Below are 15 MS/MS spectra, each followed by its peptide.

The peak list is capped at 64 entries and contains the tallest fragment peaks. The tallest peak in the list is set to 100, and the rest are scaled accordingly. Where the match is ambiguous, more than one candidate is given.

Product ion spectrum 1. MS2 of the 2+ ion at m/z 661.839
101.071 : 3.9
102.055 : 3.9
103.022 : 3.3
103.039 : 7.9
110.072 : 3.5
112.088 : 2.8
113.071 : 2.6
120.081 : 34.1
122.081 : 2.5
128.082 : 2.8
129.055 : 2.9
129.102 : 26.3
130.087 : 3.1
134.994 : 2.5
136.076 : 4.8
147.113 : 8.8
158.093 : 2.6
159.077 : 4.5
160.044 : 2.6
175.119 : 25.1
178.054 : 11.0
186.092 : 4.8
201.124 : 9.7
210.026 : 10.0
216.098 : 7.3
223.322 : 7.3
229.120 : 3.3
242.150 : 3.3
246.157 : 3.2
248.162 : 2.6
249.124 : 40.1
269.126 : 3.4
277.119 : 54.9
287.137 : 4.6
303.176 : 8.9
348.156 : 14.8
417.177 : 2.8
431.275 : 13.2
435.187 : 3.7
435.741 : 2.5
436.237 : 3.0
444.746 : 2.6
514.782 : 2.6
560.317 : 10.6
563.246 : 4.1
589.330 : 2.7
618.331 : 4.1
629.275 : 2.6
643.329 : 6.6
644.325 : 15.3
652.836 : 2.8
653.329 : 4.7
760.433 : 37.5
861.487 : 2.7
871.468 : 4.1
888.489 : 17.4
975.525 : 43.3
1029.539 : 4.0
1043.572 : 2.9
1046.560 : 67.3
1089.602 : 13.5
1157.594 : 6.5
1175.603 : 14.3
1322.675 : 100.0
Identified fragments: precursor = 1322.675 | y9 = 1046.560 | b2 = 277.119 | y8 = 975.525 | a2 = 249.124 | y6 = 760.433 | immonium F = 120.081 | y1 = 175.119 | y7 = 888.489 | b3 = 348.156 | y10 = 1175.603 | y3 = 431.275 | y4 = 560.317 | int VT = 201.124 | y2 = 303.176 | int SQ = 216.098 | y10-H2O = 1157.594 | precursor-NH3++ = 653.329 | int ASQ = 287.137 | int AS = 159.077 | b5 = 563.246 | y7-NH3 = 871.468 | y9-NH3 = 1029.539 | immonium E = 102.055 | immonium Q = 101.071 | b4 = 435.187 | int ASQ-H2O = 269.126 | y7-NH3++ = 436.237 | immonium R-NH3 = 112.088 | precursor-H2O++ = 652.836 | b4-H2O = 417.177 | y7++ = 444.746 | y1-NH3 = 158.093 | y9-H2O++ = 514.782 | y7-H2O++ = 435.741
Rank 1: FEASQVTEKQR [near certain]

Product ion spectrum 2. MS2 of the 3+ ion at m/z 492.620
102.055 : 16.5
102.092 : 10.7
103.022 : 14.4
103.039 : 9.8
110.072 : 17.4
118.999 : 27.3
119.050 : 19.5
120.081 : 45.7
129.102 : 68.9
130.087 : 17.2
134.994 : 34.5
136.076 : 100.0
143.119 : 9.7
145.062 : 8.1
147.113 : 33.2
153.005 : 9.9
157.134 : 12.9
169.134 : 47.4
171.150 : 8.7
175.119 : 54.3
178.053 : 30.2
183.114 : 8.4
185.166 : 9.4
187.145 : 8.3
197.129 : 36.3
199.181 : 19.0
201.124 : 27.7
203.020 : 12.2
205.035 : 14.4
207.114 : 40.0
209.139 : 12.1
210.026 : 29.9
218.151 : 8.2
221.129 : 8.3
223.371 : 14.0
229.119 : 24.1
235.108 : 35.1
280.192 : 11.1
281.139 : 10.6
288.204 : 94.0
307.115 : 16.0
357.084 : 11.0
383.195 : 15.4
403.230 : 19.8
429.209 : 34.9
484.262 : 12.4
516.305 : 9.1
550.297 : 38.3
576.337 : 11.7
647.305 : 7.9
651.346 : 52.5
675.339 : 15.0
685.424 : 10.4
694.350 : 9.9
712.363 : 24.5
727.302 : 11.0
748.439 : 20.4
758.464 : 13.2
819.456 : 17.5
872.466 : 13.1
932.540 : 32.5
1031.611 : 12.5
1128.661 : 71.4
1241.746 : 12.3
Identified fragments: immonium Y = 136.076 | y11 = 1128.661 | y1-H2O = 129.102 | a2 = 207.114 | b2 = 235.108 | y1 = 147.113 | y9 = 932.540 | y2-NH3 = 201.124 | y8 = 819.456 | y1-NH3 = 130.087 | y10 = 1031.611 | y12 = 1241.746 | y6 = 576.337 | y10++ = 516.305 | y2 = 218.151
Rank 1: YALPVIDKSTGLAK [near certain]

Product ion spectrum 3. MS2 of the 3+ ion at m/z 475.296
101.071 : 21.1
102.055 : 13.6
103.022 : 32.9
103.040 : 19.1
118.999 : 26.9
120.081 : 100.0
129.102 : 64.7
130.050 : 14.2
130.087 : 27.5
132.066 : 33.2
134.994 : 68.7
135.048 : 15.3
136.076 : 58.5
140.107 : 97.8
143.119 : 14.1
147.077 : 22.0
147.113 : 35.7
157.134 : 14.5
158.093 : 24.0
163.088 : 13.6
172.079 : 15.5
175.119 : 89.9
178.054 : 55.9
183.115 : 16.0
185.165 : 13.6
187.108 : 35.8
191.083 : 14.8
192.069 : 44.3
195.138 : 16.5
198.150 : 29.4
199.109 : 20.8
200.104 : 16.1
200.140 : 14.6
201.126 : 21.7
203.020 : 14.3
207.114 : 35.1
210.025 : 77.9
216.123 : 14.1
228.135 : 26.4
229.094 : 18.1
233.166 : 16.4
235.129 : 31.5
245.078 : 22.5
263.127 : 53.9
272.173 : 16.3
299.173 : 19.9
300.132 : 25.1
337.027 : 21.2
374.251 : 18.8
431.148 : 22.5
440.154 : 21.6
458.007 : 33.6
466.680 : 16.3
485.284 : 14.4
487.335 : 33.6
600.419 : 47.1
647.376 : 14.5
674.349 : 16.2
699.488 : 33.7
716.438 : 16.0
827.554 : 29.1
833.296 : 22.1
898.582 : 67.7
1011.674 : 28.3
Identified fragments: y1 = 175.119 | y8 = 898.582 | y5 = 600.419 | y6 = 699.488 | y4 = 487.335 | y7 = 827.554 | y9 = 1011.674 | b2 = 228.135 | int NNA = 300.132 | y1-NH3 = 158.093 | immonium Q = 101.071 | int NAL = 299.173 | y3 = 374.251 | a2 = 200.140
Rank 1: INNALAQVLLAKR [near certain]

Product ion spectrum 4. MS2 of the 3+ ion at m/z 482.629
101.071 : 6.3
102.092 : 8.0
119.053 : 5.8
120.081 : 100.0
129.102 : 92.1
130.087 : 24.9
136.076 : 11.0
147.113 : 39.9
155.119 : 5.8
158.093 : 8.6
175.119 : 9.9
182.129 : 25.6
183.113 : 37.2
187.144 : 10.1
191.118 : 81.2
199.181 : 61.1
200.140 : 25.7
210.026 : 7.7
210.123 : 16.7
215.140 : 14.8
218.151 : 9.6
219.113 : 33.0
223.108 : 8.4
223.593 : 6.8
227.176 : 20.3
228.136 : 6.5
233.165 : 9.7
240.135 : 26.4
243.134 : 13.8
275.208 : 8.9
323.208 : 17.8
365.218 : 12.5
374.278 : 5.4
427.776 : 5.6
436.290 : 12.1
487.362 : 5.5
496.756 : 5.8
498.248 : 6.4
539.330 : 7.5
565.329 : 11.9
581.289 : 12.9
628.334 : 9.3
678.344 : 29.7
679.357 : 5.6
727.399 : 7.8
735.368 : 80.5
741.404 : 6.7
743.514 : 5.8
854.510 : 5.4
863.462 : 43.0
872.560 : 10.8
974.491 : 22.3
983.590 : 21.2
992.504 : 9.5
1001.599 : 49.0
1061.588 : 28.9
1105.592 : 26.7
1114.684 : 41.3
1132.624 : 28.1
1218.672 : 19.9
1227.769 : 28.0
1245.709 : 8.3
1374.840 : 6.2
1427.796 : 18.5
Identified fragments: immonium F = 120.081 | y1-H2O = 129.102 | a2 = 191.118 | y8 = 1001.599 | y9 = 1114.684 | y1 = 147.113 | b2 = 219.113 | y10 = 1227.769 | y1-NH3 = 130.087 | y8-H2O = 983.590 | y7 = 872.560 | y2 = 275.208 | immonium Q = 101.071 | y11 = 1374.840 | y6 = 743.514 | y7-H2O++ = 427.776 | y4 = 487.362 | y3 = 374.278
Rank 1: AFLIEEQKIVKK [near certain]

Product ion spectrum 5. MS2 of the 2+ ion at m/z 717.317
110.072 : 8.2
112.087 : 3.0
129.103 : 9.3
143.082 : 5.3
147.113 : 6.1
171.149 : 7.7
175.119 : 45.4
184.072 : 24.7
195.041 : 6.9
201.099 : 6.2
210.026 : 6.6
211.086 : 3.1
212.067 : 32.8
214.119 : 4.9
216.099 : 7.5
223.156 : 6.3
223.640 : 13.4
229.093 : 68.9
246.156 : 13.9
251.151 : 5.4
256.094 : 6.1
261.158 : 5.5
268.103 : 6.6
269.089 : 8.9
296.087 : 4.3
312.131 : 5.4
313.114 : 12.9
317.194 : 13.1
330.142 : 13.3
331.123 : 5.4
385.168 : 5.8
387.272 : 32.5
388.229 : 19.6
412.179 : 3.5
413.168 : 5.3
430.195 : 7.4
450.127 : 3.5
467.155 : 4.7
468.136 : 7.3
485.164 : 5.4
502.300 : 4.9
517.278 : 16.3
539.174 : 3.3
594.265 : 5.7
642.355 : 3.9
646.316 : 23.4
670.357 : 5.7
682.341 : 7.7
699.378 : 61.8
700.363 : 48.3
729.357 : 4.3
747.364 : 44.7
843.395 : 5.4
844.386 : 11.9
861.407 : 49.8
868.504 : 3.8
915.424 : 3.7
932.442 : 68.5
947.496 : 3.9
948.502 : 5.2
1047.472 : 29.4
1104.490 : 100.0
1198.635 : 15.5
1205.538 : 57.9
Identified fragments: y11 = 1104.490 | b2 = 229.093 | y9 = 932.442 | y12 = 1205.538 | y8 = 861.407 | y1 = 175.119 | y7 = 747.364 | b2-NH3 = 212.067 | y10 = 1047.472 | y6 = 646.316 | y4 = 388.229 | y5 = 517.278 | y2 = 246.156 | b3 = 330.142 | y3 = 317.194 | b3-NH3 = 313.114 | y8-NH3 = 844.386 | int NT = 216.099 | a2 = 201.099 | y12-H2O++ = 594.265 | b3-H2O = 312.131 | y8-H2O = 843.395 | b5-NH3 = 485.164 | int AA = 143.082 | int AAA = 214.119 | y7-H2O = 729.357 | y9-NH3 = 915.424 | b2-H2O = 211.086 | immonium R-NH3 = 112.087
Rank 1: NNTGDANTEEAAAR [near certain]

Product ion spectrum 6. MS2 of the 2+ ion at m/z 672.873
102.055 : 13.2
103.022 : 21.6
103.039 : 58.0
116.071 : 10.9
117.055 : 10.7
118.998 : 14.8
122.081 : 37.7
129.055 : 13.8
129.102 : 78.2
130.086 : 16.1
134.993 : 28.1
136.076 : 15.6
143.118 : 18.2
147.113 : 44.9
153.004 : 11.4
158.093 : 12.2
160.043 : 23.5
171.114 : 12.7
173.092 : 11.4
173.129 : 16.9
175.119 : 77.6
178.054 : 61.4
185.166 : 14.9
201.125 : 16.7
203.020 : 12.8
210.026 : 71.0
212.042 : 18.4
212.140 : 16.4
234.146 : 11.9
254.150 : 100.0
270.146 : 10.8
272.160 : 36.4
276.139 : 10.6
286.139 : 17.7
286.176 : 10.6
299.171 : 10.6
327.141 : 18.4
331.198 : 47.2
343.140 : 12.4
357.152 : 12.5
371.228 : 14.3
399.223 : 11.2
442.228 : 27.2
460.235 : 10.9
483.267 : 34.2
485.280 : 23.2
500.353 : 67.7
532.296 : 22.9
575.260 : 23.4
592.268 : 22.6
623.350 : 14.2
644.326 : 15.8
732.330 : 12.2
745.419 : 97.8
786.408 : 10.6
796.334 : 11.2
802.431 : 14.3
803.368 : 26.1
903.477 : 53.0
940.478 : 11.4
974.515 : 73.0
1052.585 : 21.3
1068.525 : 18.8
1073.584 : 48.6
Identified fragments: b3-H2O = 254.150 | y1-H2O = 129.102 | y9 = 974.515 | y8 = 903.477 | y10 = 1073.584 | y3 = 331.198 | y1 = 147.113 | b3 = 272.160 | y4-H2O = 442.228 | y1-NH3 = 130.086 | b4 = 371.228 | y7 = 802.431 | immonium E = 102.055 | y2 = 234.146 | y4 = 460.235
Rank 1: GTIVATKVDEPSK [near certain]

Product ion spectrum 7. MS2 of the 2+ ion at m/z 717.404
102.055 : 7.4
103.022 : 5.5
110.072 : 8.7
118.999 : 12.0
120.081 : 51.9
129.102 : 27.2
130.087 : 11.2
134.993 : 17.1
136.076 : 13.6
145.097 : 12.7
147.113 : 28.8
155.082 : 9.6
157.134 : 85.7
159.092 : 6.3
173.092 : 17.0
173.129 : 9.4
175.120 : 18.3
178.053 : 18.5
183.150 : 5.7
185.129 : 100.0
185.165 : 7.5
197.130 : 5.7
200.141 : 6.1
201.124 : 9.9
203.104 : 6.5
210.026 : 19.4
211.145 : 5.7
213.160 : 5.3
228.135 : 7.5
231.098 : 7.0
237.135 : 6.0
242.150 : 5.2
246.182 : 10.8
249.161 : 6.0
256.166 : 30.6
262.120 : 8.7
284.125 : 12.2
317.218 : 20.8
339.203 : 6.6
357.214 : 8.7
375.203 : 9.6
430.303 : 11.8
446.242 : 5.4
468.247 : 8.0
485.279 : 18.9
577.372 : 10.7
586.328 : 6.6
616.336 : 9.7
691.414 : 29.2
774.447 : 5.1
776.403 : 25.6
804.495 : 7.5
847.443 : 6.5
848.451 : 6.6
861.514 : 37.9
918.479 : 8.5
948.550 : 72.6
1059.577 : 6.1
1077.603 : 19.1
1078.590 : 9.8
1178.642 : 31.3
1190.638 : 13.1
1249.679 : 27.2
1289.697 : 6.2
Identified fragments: b2 = 185.129 | a2 = 157.134 | y9 = 948.550 | immonium F = 120.081 | y8 = 861.514 | y11 = 1178.642 | b3 = 256.166 | y6 = 691.414 | y1 = 147.113 | y12 = 1249.679 | y1-H2O = 129.102 | y3 = 317.218 | y10 = 1077.603 | int AT = 173.092 | int AT-CO = 145.097 | y4 = 430.303 | y1-NH3 = 130.087 | y2 = 246.182 | y5 = 577.372 | y12-H2O++ = 616.336 | int INF = 375.203 | int AT-H2O = 155.082 | int NF = 262.120 | b4 = 357.214 | b5-H2O = 468.247 | int IN = 228.135 | y7 = 804.495 | immonium E = 102.055 | int TE = 231.098 | b4-H2O = 339.203 | int TE-CO = 203.104 | y10-H2O = 1059.577 | int IN-CO = 200.141 | int NFLA = 446.242
Rank 1: ALATESGINFLAVK [near certain]

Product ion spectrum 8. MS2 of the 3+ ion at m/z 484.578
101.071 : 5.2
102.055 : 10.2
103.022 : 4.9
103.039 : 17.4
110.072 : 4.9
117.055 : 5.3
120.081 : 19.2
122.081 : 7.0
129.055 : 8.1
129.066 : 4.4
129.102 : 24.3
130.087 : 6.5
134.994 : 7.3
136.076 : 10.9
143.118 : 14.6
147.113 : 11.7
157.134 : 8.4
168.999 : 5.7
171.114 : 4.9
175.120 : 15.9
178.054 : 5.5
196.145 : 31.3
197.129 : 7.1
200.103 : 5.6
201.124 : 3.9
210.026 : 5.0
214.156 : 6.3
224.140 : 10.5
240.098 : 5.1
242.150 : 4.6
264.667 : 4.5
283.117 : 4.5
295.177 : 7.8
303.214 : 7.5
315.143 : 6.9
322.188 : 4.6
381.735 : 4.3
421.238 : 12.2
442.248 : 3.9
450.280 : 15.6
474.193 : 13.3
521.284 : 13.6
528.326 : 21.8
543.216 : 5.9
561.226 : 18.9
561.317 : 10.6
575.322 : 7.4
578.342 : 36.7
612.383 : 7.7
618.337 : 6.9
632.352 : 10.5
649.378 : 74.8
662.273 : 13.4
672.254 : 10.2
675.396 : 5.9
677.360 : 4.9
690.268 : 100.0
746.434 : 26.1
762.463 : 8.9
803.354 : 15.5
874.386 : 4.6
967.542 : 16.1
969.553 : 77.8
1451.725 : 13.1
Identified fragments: b6 = 690.268 | y5 = 649.378 | y4 = 578.342 | y1-H2O = 129.102 | immonium F = 120.081 | b5 = 561.226 | y3 = 450.280 | b7 = 803.354 | a6 = 662.273 | b4 = 474.193 | precursor = 1451.725 | y1 = 147.113 | y4-NH3 = 561.317 | y5-NH3 = 632.352 | immonium E = 102.055 | b6-H2O = 672.254 | y6 = 762.463 | y2 = 303.214 | y1-NH3 = 130.087 | b5-H2O = 543.216 | int AQ = 200.103 | immonium Q = 101.071 | b8 = 874.386 | y6++ = 381.735
Rank 1: DRSDSEIAQFRK [near certain]

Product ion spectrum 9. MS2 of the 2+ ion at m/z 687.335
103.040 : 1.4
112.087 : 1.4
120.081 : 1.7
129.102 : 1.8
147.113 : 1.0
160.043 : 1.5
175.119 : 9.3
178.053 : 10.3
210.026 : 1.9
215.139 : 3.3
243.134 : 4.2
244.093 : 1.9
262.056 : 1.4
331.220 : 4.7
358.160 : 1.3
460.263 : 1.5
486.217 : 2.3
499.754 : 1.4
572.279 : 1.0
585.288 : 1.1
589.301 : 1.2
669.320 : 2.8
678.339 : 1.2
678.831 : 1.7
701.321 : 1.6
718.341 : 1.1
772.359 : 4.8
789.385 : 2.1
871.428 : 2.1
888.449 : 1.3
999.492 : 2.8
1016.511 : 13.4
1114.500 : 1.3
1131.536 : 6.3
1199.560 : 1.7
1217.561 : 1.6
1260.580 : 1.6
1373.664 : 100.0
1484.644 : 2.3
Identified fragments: precursor = 1373.664 | y8 = 1016.511 | y1 = 175.119 | y9 = 1131.536 | y6-NH3 = 772.359 | y2 = 331.220 | b2 = 243.134 | a2 = 215.139 | y8-NH3 = 999.492 | b4 = 486.217 | y7-NH3 = 871.428 | y6 = 789.385 | b10 = 1199.560 | y10 = 1260.580 | y5-NH3 = 701.321 | y3 = 460.263 | immonium R-NH3 = 112.087 | y8-H2O++ = 499.754 | y9-NH3 = 1114.500 | b3 = 358.160 | y7 = 888.449 | y4 = 589.301 | b5 = 585.288 | y5 = 718.341 | y4-NH3 = 572.279
Rank 1: LEDQVAEEERR [near certain]

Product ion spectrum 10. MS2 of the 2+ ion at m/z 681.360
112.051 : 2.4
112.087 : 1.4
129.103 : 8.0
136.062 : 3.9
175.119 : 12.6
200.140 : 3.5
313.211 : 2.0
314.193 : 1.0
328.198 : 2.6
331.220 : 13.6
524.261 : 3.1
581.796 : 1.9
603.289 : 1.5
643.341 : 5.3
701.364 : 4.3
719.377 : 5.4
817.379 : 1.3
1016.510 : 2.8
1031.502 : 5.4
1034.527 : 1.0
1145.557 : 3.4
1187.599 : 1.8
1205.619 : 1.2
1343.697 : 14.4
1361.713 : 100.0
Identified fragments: precursor = 1361.713 | y2 = 331.220 | y1 = 175.119 | y6 = 719.377 | b10 = 1031.502 | b6 = 643.341 | y6-H2O = 701.364 | b2 = 200.140 | y10-NH3 = 1145.557 | y9-H2O = 1016.510 | b3 = 328.198 | y2-H2O = 313.211 | y10++ = 581.796 | b11 = 1187.599 | y5-NH3 = 603.289 | immonium R-NH3 = 112.087 | y7-NH3 = 817.379 | y9 = 1034.527 | y2-NH3 = 314.193
Rank 1: AKQSLDVSSDRR [very likely]

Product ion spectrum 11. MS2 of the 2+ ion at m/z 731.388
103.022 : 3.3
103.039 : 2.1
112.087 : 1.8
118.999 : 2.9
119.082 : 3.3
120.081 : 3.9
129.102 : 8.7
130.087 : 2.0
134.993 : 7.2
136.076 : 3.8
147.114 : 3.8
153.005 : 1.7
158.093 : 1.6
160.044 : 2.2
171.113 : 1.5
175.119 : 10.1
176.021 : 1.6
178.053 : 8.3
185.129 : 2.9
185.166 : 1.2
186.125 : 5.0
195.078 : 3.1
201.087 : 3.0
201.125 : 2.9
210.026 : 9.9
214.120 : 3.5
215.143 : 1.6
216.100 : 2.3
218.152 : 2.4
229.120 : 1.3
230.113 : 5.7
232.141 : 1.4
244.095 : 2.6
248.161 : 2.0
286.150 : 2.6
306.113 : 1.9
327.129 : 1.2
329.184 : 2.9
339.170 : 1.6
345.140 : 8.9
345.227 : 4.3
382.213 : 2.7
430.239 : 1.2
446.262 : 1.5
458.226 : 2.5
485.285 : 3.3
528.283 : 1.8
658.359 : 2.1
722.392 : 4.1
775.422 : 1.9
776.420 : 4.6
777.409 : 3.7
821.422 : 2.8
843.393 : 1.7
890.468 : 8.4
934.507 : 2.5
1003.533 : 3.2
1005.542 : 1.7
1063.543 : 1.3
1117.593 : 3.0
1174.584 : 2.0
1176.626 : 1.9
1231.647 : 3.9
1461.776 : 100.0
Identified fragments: precursor = 1461.776 | y1 = 175.119 | y3 = 345.227 | precursor-H2O++ = 722.392 | immonium Y = 136.076 | y7 = 821.422 | b3-NH3 = 382.213 | b2 = 286.150 | y8 = 934.507 | y6 = 658.359 | b10 = 1174.584 | y10 = 1176.626 | immonium R-NH3 = 112.087 | b4 = 528.283 | y1-NH3 = 158.093 | y9 = 1063.543
Rank 1: (ac)-SRLEIYSPEGLR [very likely]

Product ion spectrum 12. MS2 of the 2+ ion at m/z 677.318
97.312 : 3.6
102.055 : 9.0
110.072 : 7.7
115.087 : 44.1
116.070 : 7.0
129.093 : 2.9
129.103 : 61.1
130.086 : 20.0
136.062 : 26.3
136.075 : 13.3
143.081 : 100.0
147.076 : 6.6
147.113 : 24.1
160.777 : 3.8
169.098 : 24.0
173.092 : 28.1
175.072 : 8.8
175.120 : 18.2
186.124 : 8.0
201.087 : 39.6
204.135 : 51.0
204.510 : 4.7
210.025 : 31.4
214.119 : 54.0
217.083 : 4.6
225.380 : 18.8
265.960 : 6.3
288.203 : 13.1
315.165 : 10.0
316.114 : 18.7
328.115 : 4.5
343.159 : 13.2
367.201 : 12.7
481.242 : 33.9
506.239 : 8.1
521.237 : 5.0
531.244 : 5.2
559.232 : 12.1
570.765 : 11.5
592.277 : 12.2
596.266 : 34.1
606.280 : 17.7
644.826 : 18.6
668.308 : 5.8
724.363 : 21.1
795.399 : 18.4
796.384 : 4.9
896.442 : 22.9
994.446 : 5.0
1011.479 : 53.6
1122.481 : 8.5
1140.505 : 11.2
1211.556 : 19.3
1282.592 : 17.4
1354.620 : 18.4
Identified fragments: b2 = 143.081 | y1-H2O = 129.103 | b3 = 214.119 | y9 = 1011.479 | y2 = 204.135 | a2 = 115.087 | int AE = 201.087 | y5 = 596.266 | y4 = 481.242 | int TA = 173.092 | y1 = 147.113 | y8 = 896.442 | y6 = 724.363 | y1-NH3 = 130.086 | y11 = 1211.556 | int AED = 316.114 | y7 = 795.399 | y11++ = 606.280 | y12 = 1282.592 | immonium Y = 136.075 | b4 = 343.159 | y3 = 367.201 | b6 = 559.232 | y10++ = 570.765 | y10 = 1140.505 | a4 = 315.165 | immonium E = 102.055 | y9++ = 506.239 | a3 = 186.124 | precursor-H2O++ = 668.308 | a6 = 531.244 | int KDNY = 521.237 | y9-NH3 = 994.446 | int DT = 217.083
Rank 1: AAAEDTAKDNYGK [near certain]

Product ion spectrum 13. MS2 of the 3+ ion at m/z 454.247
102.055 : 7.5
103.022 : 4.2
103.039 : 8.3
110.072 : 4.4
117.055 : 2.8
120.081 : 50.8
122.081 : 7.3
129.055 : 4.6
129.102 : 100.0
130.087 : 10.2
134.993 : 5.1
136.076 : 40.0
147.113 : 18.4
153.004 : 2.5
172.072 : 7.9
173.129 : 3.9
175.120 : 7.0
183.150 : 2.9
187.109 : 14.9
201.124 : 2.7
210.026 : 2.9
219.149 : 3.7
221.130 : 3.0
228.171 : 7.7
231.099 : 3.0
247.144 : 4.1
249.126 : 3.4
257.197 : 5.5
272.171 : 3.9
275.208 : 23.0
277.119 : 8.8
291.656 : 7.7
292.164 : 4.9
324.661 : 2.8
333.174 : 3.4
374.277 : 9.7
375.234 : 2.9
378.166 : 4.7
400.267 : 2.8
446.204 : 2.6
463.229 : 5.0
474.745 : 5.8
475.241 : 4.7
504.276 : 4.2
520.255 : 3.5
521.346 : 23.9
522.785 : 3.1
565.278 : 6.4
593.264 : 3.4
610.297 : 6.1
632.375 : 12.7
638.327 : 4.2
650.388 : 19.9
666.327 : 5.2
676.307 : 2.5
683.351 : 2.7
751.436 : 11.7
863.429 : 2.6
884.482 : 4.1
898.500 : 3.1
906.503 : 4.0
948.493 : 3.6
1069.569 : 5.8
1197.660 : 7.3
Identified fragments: y1-H2O = 129.102 | immonium F = 120.081 | immonium Y = 136.076 | y4 = 521.346 | y2 = 275.208 | y5 = 650.388 | y1 = 147.113 | y5-H2O = 632.375 | y6 = 751.436 | y1-NH3 = 130.087 | y3 = 374.277 | int EF = 277.119 | int GN = 172.072 | int VK = 228.171 | immonium E = 102.055 | y10 = 1197.660 | b5 = 610.297 | y9 = 1069.569 | y2-H2O = 257.197 | b4 = 463.229 | b2 = 292.164 | int FTE = 378.166 | int FV = 247.144 | int FV-CO = 219.149 | int FT = 249.126 | y7 = 898.500 | int FT-CO = 221.130 | int TE = 231.099 | b4-NH3 = 446.204
Rank 1: YKGNFTEFVKK [near certain]

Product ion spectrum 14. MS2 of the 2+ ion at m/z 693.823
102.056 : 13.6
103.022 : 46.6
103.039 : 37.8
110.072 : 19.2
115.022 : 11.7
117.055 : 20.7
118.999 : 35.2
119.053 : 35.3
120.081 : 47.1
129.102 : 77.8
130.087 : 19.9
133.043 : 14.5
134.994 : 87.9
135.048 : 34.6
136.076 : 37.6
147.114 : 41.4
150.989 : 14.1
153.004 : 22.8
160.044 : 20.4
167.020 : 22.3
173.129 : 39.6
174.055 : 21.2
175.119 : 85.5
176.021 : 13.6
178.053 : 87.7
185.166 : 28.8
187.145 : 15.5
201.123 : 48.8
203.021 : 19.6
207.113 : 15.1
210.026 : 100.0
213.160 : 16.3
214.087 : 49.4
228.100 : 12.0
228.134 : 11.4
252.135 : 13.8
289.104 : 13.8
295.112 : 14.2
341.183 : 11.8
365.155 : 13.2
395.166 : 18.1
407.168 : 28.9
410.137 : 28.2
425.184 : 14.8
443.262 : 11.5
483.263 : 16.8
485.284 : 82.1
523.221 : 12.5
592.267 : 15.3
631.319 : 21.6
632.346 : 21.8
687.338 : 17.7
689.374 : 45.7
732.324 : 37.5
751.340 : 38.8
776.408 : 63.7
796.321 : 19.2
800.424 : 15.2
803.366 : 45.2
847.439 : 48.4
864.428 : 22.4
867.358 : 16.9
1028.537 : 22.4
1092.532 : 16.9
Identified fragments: y1 = 175.119 | immonium F = 120.081 | y6 = 751.340 | b3 = 410.137 | y7 = 864.428 | y9-CH4SO = 1028.537 | y6-CH4SO = 687.338 | y9 = 1092.532 | y7-CH4SO = 800.424 | b2 = 295.112 | immonium E = 102.056 | b4 = 523.221
Rank 1: FM(ox)DLLSNEM(ox)VR [very likely]

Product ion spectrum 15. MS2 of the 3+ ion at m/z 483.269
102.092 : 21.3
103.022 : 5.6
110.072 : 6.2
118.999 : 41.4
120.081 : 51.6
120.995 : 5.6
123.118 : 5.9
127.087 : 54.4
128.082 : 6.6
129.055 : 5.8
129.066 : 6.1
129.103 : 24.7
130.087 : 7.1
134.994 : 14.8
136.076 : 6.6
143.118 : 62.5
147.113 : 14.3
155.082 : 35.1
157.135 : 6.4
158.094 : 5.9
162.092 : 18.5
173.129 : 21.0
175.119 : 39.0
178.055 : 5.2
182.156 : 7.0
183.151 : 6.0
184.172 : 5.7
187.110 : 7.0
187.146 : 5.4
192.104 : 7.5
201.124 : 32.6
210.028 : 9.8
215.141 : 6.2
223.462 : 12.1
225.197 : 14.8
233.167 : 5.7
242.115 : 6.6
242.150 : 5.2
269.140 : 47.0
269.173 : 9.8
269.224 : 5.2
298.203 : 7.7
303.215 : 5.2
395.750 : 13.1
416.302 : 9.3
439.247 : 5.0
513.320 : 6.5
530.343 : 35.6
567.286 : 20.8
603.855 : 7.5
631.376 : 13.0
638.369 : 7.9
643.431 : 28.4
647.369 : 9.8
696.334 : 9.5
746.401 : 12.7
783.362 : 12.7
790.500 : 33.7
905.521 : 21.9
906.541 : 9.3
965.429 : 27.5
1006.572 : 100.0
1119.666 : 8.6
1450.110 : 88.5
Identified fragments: y8 = 1006.572 | a2 = 127.087 | immonium F = 120.081 | y1 = 175.119 | y4 = 530.343 | b2 = 155.082 | y6 = 790.500 | int SI = 201.124 | y5 = 643.431 | y7 = 905.521 | int SI-CO = 173.129 | y6++ = 395.750 | y11++ = 647.369 | y3 = 416.302 | y9 = 1119.666 | y11-H2O++ = 638.369 | y10++ = 603.855 | b3 = 242.115 | y4-NH3 = 513.320 | int IT = 215.141 | y1-NH3 = 158.094 | int IT-CO = 187.146 | y2 = 303.215
Rank 1: GPSSITDFLNLKR [near certain]

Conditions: Species in the dataset: Chlamydomonas reinhardtii and Saccharomyces cerevisiae. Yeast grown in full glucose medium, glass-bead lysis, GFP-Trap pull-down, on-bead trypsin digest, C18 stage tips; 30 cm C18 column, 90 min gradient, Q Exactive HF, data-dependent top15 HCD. The protease used was trypsin. Which instrument? Q Exactive HF. Where isotope peaks gave a fragment's charge, it was converted to its singly charged m/z.